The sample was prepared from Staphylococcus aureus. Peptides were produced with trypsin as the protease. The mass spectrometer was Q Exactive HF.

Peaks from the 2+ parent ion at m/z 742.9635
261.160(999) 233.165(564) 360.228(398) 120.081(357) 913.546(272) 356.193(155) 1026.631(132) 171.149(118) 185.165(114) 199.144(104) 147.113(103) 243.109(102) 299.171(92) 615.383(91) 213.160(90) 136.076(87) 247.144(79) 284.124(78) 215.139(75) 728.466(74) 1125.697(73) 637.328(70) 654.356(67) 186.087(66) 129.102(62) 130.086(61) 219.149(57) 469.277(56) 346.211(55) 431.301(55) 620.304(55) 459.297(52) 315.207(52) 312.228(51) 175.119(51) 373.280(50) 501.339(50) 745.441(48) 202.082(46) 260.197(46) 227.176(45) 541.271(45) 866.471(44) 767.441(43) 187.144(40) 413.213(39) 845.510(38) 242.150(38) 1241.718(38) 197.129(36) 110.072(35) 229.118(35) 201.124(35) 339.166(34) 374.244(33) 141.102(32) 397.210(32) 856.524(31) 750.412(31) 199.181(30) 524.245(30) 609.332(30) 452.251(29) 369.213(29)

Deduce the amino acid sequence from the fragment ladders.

The precursor appears at m/z 742.9635 with charge 2+; its neutral mass is 1483.912 Da.

y series read C-terminus first; origin at water plus a proton (19.018):
y1 147.113: +128.095 = K
y2 260.197: +113.084 = L/I
y3 373.280: +113.083 = L/I
y4 501.339: +128.059 = Q
y5 615.383: +114.044 = N
y6 728.466: +113.083 = L/I
y7 856.524: +128.058 = Q
y8 913.546: +57.022 = G
y9 1026.631: +113.085 = L/I
y10 1125.697: +99.066 = V
Remainder from the last y ion to MH+: 359.22 = a gap, left open

Beginning at a proton (1.007), read the b ions from the N-terminus:
b2 261.160: +260.153 = possibly F + L/I (order not shown)
b3 360.228: +99.068 = V
b4 459.297: +99.069 = V

These steps get as far as [260.153]VVLGQLNQLLK, leaving the gaps open. Mass does not tell L from I, so L stands for either.

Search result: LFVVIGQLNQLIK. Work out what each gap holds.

LF accounts for the 260.153 gap (calc. 260.152).
The whole peptide comes to 1483.913 Da, against 1483.912 measured.

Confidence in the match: 99%
Labelled peaks: 261.160 = b2, 233.165 = a2, 360.228 = b3, 120.081 = immonium F, 913.546 = y8, 356.193 = internal QLN, 1026.631 = y9, 171.149 = internal VV-CO, 185.165 = internal VI-CO, 199.144 = internal VV, 147.113 = y1, 243.109 = internal NQ, 299.171 = internal IGQ, 615.383 = y5, 213.160 = internal VI, 247.144 = internal FV, 728.466 = y6, 1125.697 = y10, 186.087 = internal GQ, 129.102 = y1-H2O, 130.086 = y1-NH3, 219.149 = internal FV-CO, 469.277 = internal LNQL, 346.211 = internal FVV, 431.301 = a4, 459.297 = b4, 312.228 = internal VVI, 373.280 = y3, 501.339 = y4, 260.197 = y2, 227.176 = internal LI, 413.213 = internal GQLN, 242.150 = internal QL, 856.524 = y7, 199.181 = internal LI-CO